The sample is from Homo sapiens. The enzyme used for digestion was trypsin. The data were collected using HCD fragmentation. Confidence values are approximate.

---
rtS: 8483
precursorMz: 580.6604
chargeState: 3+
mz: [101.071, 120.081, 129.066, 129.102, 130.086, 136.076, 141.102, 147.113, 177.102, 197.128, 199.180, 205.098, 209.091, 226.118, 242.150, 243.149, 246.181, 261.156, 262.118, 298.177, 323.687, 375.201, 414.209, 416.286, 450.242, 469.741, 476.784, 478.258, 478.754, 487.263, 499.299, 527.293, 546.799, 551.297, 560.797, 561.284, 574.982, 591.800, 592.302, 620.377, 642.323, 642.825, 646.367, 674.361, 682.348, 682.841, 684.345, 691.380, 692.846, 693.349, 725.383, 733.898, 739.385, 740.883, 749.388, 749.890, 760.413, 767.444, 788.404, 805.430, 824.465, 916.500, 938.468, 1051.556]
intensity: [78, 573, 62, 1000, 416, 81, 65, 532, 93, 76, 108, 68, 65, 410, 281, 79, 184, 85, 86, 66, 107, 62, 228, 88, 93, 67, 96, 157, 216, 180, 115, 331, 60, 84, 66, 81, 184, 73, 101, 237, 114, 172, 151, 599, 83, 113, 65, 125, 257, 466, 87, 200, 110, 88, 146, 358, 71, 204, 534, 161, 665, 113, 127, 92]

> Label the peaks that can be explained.
147.11: y1 +K, 246.18: y2 +V, 416.29: y4 +GL, 620.38: y6 +GF, 767.44: y7 +F, 824.47: y8 +G, 476.78: y9(2+) +K, 414.21: b4, 527.29: b5 +I, 674.36: b6 +F, 788.40: b7 +N, 916.50: b8 +K, 487.26: b9(2+) +G, 560.80: b10(2+) +F, 129.10: y1-H2O, 130.09: y1-NH3, 450.24: b8-NH3(2+), 478.26: b9-H2O(2+), 478.75: b9-NH3(2+), 682.35: b13-H2O(2+), 682.84: b13-NH3(2+), 739.39: b14-NH3(2+), 499.30: a5, 646.37: a6, 760.41: a7, 574.98: precursor-NH3(3+), 177.10: internal-GF-CO, 205.10: internal-GF, 262.12: internal-FN, 375.20: internal-IFN, 120.08: immonium F

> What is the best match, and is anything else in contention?
AARDIFNKGFGFGLVK [0.90]

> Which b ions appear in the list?
b4, b5, b6, b7, b8, b9 and b10.